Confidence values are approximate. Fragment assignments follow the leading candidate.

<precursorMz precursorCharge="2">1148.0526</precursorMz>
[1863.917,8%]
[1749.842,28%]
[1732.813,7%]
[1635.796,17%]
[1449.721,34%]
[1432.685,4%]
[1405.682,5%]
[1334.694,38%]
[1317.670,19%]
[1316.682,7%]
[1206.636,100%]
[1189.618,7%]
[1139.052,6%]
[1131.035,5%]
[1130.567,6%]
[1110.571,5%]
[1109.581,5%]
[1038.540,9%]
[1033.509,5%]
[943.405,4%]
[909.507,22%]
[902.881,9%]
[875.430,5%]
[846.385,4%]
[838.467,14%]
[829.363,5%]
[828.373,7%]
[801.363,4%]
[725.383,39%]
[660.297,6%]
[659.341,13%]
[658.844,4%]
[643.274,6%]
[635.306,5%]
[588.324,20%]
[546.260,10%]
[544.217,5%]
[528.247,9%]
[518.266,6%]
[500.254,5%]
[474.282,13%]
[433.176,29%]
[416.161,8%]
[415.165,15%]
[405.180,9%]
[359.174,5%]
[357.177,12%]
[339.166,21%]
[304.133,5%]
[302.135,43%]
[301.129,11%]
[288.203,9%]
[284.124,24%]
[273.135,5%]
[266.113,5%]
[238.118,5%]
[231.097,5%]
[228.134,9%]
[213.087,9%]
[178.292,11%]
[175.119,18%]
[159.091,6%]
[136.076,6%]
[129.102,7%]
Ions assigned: [(175.119, "y1"), (288.203, "y2"), (474.282, "y3"), (588.324, "y4"), (725.383, "y5"), (838.467, "y6"), (909.507, "y7"), (1038.540, "y8"), (1109.581, "y9"), (1206.636, "y10"), (1334.694, "y11"), (1449.721, "y12"), (1635.796, "y13"), (1749.842, "y14"), (875.430, "y14(2+)"), (231.097, "b2"), (302.135, "b3"), (433.176, "b4"), (546.260, "b5"), (660.297, "b6"), (846.385, "b7"), (1189.618, "y10-NH3"), (1316.682, "y11-H2O"), (1317.670, "y11-NH3"), (658.844, "y11-H2O(2+)"), (659.341, "y11-NH3(2+)"), (1432.685, "y12-NH3"), (1732.813, "y14-NH3"), (213.087, "b2-H2O"), (284.124, "b3-H2O"), (415.165, "b4-H2O"), (528.247, "b5-H2O"), (643.274, "b6-NH3"), (828.373, "b7-H2O"), (943.405, "b8-H2O"), (405.180, "a4"), (518.266, "a5"), (1139.052, "p-H2O(2+)"), (228.134, "internal IN"), (273.135, "internal NW-CO"), (301.129, "internal NW"), (304.133, "internal TAM"), (359.174, "internal MIN"), (544.217, "internal NWDQ"), (159.091, "imm W")]
Top candidate: ETAMINWDQPAEAIHNWIR
Probability: 99%
Molecular formula: C102H151N29O30S | Calculated monoisotopic mass: 2294.0902 Da | Precursor mass error: +0.2 ppm | Bonds covered: 17 of 18 | Protein: Cytosolic 10-formyltetrahydrofolate dehydrogenase (Aldh1l1, Q8R0Y6) | Residues: 207-225 | Organism: Mus musculus | Residues the ladder does not order: E1-T2

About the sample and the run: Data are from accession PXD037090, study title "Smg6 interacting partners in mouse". Organism of origin: Mus musculus. Sample conditions: material: chromatoid body from testis; genotype: Smg6 germ-cell conditional knockout (Ngn3-Cre); extract: DDX4 immunoprecipitation (chromatoid body isolation). Peptides were generated by digestion with trypsin. The spectra come from LTQ Orbitrap Elite, and fragmentation was by HCD.